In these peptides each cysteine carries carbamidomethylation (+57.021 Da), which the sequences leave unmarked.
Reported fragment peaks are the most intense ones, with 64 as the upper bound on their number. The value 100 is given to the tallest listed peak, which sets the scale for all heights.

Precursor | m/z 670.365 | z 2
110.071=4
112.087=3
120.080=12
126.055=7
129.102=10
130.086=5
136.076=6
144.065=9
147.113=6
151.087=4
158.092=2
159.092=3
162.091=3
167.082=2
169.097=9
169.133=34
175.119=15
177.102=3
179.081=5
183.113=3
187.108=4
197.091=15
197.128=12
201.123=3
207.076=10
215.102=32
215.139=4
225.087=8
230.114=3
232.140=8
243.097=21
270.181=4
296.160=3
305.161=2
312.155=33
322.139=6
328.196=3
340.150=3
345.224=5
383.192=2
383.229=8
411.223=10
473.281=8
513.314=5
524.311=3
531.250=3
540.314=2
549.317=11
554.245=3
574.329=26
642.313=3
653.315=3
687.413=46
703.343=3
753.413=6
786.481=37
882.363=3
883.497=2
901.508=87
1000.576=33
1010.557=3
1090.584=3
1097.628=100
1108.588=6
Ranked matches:
1. [+42.0106]-EAPVDVLTQIGR	99%
PTMs: acetylation on the N-terminus
Elemental formula: C58H98N16O20
Neutral mass: 1338.715 Da
Assigned peaks:
* 1097.628 = y10+
* 901.508 = y8+
* 687.413 = y6+
* 786.481 = y7+
* 169.133 = int(PV-CO)
* 312.155 = a3+
* 1000.576 = y9+
* 215.102 = a2+
* 574.329 = y5+
* 243.097 = b2+
* 175.119 = y1+
* 197.128 = int(PV)
* 549.317 = y10++
* 411.223 = int(PVDV)
* 169.097 = int(AP)
* 144.065 = a1+
* 225.087 = b2-H2O+
* 473.281 = y4+
* 232.140 = y2+
* 322.139 = b3-H2O+
* 1108.588 = b10+
* 345.224 = y3+
* 215.139 = int(LT)
* 554.245 = b5+
* 328.196 = y3-NH3+
* 653.315 = b6+
* 340.150 = b3+
* 230.114 = int(TQ)
* 1090.584 = b10-H2O+
* 112.087 = imm(R-NH3)
* 540.314 = y10-H2O++
* 883.497 = y8-H2O+
* 383.192 = int(APVD)
* 158.092 = y1-NH3+

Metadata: The sample derives from Homo sapiens. Recorded for this sample: clinical group: histologically normal; time: adult; material: testis; extract: SDS-PAGE gel protein fractionation; method: gel fractionation, LTQ Orbitrap Elite; fraction: 22. Proteins were proteolysed with trypsin. Tandem mass spectra were obtained by HCD.